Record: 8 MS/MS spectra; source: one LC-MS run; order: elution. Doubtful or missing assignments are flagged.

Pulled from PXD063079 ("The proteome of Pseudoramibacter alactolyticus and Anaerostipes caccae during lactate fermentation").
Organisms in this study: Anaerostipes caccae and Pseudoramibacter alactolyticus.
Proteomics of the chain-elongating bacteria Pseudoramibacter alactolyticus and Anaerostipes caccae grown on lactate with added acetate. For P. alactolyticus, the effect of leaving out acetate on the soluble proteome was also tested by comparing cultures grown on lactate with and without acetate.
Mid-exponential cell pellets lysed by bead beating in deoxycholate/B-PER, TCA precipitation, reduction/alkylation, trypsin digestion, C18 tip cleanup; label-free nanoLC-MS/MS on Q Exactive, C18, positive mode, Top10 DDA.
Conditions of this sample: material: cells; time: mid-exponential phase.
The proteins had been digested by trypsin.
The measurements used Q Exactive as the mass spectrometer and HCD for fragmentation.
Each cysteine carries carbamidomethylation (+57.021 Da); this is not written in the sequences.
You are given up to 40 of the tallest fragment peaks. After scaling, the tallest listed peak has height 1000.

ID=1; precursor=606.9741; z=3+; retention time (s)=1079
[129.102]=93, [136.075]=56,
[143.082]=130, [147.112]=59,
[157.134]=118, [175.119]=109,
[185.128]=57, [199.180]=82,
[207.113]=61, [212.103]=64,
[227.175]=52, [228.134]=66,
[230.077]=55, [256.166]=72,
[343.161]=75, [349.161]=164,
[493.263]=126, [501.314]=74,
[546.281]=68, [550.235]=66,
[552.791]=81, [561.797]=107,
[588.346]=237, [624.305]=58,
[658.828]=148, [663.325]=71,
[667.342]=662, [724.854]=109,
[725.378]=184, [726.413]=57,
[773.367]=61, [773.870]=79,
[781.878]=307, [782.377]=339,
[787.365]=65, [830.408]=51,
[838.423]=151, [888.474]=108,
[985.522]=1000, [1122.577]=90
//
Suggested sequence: AAINDPNHPYHSLVNR with an M+1 precursor, firm
Order not fixed by the main ion series: P6-N7, Y10-H11, L13-N15
Peak assignments: 136.075 immonium Y, 143.082 b(2), 157.134 AI-CO internal, 175.119 y(1), 185.128 AI internal, 212.103 PN internal, 228.134 IN internal, 230.077 ND internal, 256.166 b(3), 343.161 IND internal, 349.161 PNH internal, 493.263 y(8)(2+), 501.314 y(4), 552.791 y(9)-H2O(2+), 561.797 y(9)(2+), 588.346 y(5), 658.828 y(11)-NH3(2+), 667.342 y(11)(2+), 724.854 y(12)(2+), 773.367 y(13)-NH3(2+), 773.870 y(13)-NH3(2+) M+1, 781.878 y(13)(2+), 782.377 y(13)(2+) M+1, 838.423 y(14)(2+), 888.474 y(7), 985.522 y(8), 1122.577 y(9)

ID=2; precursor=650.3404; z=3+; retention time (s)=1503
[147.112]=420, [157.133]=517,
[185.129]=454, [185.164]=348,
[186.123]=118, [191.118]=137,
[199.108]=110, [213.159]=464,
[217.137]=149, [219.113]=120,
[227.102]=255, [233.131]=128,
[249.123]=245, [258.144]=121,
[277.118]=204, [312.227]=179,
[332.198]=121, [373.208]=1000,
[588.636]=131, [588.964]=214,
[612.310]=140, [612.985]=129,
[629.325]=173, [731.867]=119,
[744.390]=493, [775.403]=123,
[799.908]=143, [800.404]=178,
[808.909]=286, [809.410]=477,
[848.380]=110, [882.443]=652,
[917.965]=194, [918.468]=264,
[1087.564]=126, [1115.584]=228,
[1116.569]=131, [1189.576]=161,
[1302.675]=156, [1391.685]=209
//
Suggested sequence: LAFEGKLESDRDTLPEK with an M+1 precursor, firm
Order not fixed by the main ion series: G5-K6, E8-T13, P15-E16
Peak assignments: 147.112 y(1), 157.133 a(2), 185.129 b(2), 186.123 GK internal, 191.118 AF-CO internal, 199.108 PE-CO internal, 219.113 AF internal, 227.102 PE internal, 249.123 FE-CO internal, 258.144 y(2)-H2O, 277.118 FE internal, 332.198 b(3), 373.208 y(3), 588.636 y(15)(3+), 612.310 y(16)(3+), 629.325 b(6)-NH3, 731.867 b(13)(2+), 744.390 y(13)(2+), 799.908 y(14)-H2O(2+), 800.404 y(14)-NH3(2+), 808.909 y(14)(2+), 809.410 y(14)(2+) M+1, 882.443 y(15)(2+), 917.965 y(16)(2+), 918.468 y(16)(2+) M+1, 1189.576 y(10), 1302.675 y(11)

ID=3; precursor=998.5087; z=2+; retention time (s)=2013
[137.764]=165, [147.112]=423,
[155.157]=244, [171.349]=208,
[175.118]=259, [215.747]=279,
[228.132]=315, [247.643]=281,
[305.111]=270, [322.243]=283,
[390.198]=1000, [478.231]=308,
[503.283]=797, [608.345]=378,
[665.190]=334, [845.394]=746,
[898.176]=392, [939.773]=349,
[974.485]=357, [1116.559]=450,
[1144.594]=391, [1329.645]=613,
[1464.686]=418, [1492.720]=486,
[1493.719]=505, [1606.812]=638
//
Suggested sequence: VRNVCTDSVINAYIGGEK with an M+1 precursor, good
Order not fixed by the main ion series: V1-D7, S8-A12, G15-E17
Peak assignments: 147.112 y(1), 390.198 y(4), 503.283 y(5), 845.394 b(7), 1329.645 b(12), 1492.720 b(13), 1493.719 b(13) M+1

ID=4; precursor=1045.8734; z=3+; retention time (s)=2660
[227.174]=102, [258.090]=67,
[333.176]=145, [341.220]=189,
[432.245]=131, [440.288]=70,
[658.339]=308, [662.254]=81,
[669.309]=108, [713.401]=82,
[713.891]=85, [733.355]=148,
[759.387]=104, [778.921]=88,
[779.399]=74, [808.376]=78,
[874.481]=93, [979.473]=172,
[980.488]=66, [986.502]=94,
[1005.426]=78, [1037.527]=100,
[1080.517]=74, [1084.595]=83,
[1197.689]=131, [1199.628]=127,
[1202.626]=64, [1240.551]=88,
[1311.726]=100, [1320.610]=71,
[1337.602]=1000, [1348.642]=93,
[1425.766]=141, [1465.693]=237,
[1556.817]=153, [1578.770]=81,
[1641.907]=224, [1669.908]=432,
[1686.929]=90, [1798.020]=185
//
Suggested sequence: ILNVYDRPLLNNMIKPCTGYTPEVGEK with an M+1 precursor, firm
Order not fixed by the main ion series: Y5-R7, P8-L9, G19-Y20, P22-E23, G25-K27
Peak assignments: 227.174 b(2), 258.090 PC internal, 333.176 y(3), 341.220 b(3), 432.245 y(4), 440.288 b(4), 658.339 y(6), 669.309 y(12)(2+), 713.401 b(12)(2+), 733.355 y(13)(2+), 759.387 y(7), 778.921 b(13)(2+), 874.481 b(7), 979.473 y(9), 1080.517 y(10), 1084.595 b(9), 1197.689 b(10), 1240.551 y(11), 1311.726 b(11), 1337.602 y(12), 1425.766 b(12), 1465.693 y(13), 1556.817 b(13), 1578.770 y(14), 1641.907 a(14), 1669.908 b(14), 1798.020 b(15)

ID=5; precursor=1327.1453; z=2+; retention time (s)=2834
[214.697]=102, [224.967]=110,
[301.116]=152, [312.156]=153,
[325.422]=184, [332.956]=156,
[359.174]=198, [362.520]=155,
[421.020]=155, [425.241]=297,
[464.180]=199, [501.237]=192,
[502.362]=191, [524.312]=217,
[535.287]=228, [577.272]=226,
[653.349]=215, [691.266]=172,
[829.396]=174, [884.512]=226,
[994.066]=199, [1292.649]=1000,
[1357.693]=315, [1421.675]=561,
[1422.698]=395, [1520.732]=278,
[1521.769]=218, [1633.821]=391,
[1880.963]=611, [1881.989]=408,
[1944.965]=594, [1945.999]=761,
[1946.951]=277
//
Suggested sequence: IYGENMPDVLVEPTTTEEVAAVM(ox)K with an M+1 precursor, good
Order not fixed by the main ion series: I1-M6, P7-V9, P13-V19, A20-K24
Peak assignments: 535.287 y(5), 653.349 PDVLVE internal, 691.266 b(6)-NH3, 1292.649 y(12), 1421.675 y(13), 1520.732 y(14), 1633.821 y(15), 1880.963 y(18)-CH4SO, 1944.965 y(18)

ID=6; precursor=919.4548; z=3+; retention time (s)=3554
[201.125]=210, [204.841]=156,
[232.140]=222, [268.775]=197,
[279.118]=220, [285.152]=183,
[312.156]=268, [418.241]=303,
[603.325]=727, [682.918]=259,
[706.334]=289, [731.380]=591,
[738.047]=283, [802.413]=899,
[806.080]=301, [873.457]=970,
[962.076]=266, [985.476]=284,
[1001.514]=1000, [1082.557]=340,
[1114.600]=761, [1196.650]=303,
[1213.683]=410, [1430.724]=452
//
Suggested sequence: GIKPEDVDEVLMGCVLQAAQGQSVGR, good
Order not fixed by the main ion series: G1-M12, G13-C14, G21-Q22, S23-V24, G25-R26
Peak assignments: 232.140 y(2), 312.156 b(6)-NH3(2+), 418.241 y(4), 603.325 y(6), 731.380 y(7), 802.413 y(8), 873.457 y(9), 1001.514 y(10), 1114.600 y(11), 1196.650 y(12)-NH3, 1213.683 y(12), 1430.724 y(14)

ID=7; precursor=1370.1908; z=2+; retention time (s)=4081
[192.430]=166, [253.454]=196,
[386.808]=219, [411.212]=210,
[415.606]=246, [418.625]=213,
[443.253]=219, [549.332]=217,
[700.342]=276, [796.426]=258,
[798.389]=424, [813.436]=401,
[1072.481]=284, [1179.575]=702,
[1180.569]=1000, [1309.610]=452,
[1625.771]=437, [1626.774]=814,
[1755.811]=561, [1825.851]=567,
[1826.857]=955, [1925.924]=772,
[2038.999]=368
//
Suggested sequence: VAAETDLLVAEGFIEPHFFAGFSGGR with an M+2 precursor, tentative
Peak assignments: 700.342 b(7), 798.389 y(8), 813.436 b(8), 1179.575 y(11), 1180.569 y(11) M+1, 1625.771 y(15), 1626.774 y(15) M+1, 1825.851 y(17), 1826.857 y(17) M+1

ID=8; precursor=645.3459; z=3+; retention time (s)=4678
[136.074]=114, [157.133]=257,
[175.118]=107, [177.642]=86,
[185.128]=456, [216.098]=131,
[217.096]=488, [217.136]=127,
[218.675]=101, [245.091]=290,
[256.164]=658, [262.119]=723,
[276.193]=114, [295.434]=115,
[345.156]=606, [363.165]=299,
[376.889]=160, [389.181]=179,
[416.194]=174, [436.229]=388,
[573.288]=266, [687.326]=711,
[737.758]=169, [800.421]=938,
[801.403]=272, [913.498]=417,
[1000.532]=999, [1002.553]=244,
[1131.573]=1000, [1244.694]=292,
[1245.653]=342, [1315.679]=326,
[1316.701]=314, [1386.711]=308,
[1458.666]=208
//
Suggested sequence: FNTAIAALMSLLNHFNR with an M+1 precursor, firm
Order not fixed by the main ion series: F1-N2, A4-I5, A7-L8, F15-N16
Peak assignments: 157.133 AI-CO internal, 175.118 y(1), 185.128 AI internal, 216.098 NT internal, 245.091 b(2)-NH3, 256.164 AIA internal, 262.119 b(2), 345.156 b(3)-H2O, 363.165 b(3), 416.194 b(4)-H2O, 436.229 y(3), 573.288 y(4), 687.326 y(5), 800.421 y(6), 913.498 y(7), 1000.532 y(8), 1131.573 y(9), 1315.679 y(11), 1386.711 y(12)